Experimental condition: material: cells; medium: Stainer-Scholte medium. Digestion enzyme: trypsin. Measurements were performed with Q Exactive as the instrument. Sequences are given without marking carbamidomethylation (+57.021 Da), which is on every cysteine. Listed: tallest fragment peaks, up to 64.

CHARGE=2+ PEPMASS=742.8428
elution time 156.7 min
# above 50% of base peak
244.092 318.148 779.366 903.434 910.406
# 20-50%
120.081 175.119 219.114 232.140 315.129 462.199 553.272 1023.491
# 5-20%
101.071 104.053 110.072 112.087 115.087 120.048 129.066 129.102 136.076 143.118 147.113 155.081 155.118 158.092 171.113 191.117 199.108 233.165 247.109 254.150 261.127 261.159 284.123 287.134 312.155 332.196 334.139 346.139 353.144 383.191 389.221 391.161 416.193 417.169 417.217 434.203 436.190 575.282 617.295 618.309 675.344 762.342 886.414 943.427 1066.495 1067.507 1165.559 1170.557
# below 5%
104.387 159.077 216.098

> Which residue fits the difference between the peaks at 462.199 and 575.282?
The residue mass of leucine or isoleucine (L/I) is 113.084, which matches the gap of 113.083.

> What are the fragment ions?
mz,ion
175.119,y1 +R
232.140,y2 +G
553.272,y5 +GYT
779.366,y7 +PE
910.406,y8 +M
1023.491,y9 +I
1170.557,y10 +F
129.066,b2 +AG
244.092,b3 +D
315.129,b4 +A
462.199,b5 +F
575.282,b6 +I
158.092,y1-17
762.342,y7-17
101.071,a2
216.098,a3
287.134,a4
434.203,a5
159.077,internal TG
191.117,internal AF-28
219.114,internal AF
233.165,internal FI-28
261.159,internal FI
284.123,internal PEG
332.196,internal AFI
334.139,internal DAF
391.161,internal GDAF
104.053,imm. M
112.087,imm. R-17
120.081,imm. F
136.076,imm. Y

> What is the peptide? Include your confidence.
#1 AGDAFIMPEGYTGR - high, 99%
Likely co-fragmented peptide: GLM[Oxidation]VYPMGGTIDGR (2+, m/z 741.85): b2 171.113, b3 318.148, b4 417.217, y7 675.344, y9 903.434, y10 1066.495, y11 1165.559